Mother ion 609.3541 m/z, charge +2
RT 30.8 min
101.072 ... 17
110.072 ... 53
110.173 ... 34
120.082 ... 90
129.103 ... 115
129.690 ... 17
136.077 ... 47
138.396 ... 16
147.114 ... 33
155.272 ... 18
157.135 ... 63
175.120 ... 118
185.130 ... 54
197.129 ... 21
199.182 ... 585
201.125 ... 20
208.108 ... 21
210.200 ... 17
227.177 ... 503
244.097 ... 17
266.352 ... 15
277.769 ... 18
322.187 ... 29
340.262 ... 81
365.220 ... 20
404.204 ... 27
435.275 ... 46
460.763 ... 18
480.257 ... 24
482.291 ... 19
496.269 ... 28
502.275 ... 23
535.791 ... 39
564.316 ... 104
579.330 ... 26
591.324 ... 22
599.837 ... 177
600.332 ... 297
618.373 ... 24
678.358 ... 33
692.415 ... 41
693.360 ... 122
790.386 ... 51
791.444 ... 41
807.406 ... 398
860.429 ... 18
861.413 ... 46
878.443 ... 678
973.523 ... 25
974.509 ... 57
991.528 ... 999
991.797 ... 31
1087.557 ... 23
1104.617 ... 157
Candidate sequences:
#1 ILLANEELFR, 99%
Molecular formula: C56H92N14O16; Matched intensity: 77%; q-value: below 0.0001; Protein: Transposase (DEACI_3332, A0A8S0VY61); Residues: 239-248; Observed mass: 1216.694 Da; Residues whose order the peaks leave open: none
Peak annotations: 120.082: imm(F), 157.135: internal LA-CO, 175.120: y1+, 185.130: internal LA, 199.182: a2+, 227.177: b2+, 244.097: internal NE, 322.187: y2+, 340.262: b3+, 404.204: y6++, 435.275: y3+, 496.269: y8++, 564.316: y4+, 693.360: y5+, 790.386: y6-NH3+, 807.406: y6+, 860.429: y7-H2O+, 861.413: y7-NH3+, 878.443: y7+, 973.523: y8-H2O+, 974.509: y8-NH3+, 991.528: y8+, 1104.617: y9+

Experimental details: Derived from Acididesulfobacillus acetoxydans. Recorded for this sample: strain: DSM 29876; material: cells; medium: anoxic basal medium with glycerol and yeast extract; time: mid-exponential phase; treatment: nitrate as electron acceptor (20 mM nitrate). Enzyme used for proteolysis: trypsin. Mass spectrometer: Orbitrap Exploris 480. Fragmentation method: HCD.